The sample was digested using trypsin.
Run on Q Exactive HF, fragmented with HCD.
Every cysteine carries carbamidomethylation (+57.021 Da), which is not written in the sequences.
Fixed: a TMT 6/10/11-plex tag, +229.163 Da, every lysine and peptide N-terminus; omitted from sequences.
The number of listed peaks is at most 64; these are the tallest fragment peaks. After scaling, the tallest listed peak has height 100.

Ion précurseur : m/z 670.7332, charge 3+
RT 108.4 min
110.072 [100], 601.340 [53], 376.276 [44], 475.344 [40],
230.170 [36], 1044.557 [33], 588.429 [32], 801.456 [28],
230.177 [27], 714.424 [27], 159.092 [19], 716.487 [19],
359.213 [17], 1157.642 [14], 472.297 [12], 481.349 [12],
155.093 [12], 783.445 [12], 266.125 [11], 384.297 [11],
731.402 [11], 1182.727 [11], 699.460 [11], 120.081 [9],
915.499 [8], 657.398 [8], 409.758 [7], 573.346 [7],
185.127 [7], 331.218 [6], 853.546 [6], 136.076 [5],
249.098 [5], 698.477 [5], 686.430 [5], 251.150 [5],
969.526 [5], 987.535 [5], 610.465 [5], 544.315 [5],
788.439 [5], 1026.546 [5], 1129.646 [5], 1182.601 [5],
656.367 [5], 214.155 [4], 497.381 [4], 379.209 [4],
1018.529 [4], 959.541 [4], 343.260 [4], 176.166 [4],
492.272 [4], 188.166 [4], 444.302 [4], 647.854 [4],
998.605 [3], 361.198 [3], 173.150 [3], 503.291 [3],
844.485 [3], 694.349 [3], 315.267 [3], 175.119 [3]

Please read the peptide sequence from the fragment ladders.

Given a precursor m/z of 670.7332 and a charge of 3+, the neutral mass equals 2009.178 Da.

The y series is read from the C-terminus and starts from water plus a proton (19.018):
y1 376.276: +357.258 = K(+229.16)
y2 475.344: +99.068 = V
y3 588.429: +113.085 = L/I
y4 716.487: +128.058 = Q
y5 853.546: +137.059 = H
Delta (MH+ - last y): 1156.64 = an unassigned stretch

The b-ion series, read from the N-terminus, with a start of 1.007 (one proton):
b1 359.213: +358.206 = E with the terminal +229.16
b2 472.297: +113.084 = L/I
b3 601.340: +129.043 = E
b4 714.424: +113.084 = L/I
b5 801.456: +87.032 = S
b6 987.535: +186.079 = W
b7 1044.557: +57.022 = G
b8 1157.642: +113.085 = L/I

The match is ELEISWGLHQIVK (calculated mass 2009.172 Da). The masses do not tell L from I, so that choice is not read from the ladders.

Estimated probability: 0.99
Explained peaks: 376.276 (y1); 475.344 (y2); 588.429 (y3); 716.487 (y4); 853.546 (y5); 359.213 (b1); 472.297 (b2); 601.340 (b3); 714.424 (b4); 801.456 (b5); 987.535 (b6); 1044.557 (b7); 1157.642 (b8); 647.854 (b9^2); 698.477 (y4-H2O); 699.460 (y4-NH3); 783.445 (b5-H2O); 969.526 (b6-H2O); 1026.546 (b7-H2O); 331.218 (a1); 444.302 (a2); 573.346 (a3); 686.430 (a4); 959.541 (a6); 1129.646 (a8); 251.150 (int(LH)); 266.125 (int(HQ)); 379.209 (int(LHQ)); 110.072 (immonium H); 159.092 (immonium W); 230.170 (intact tag)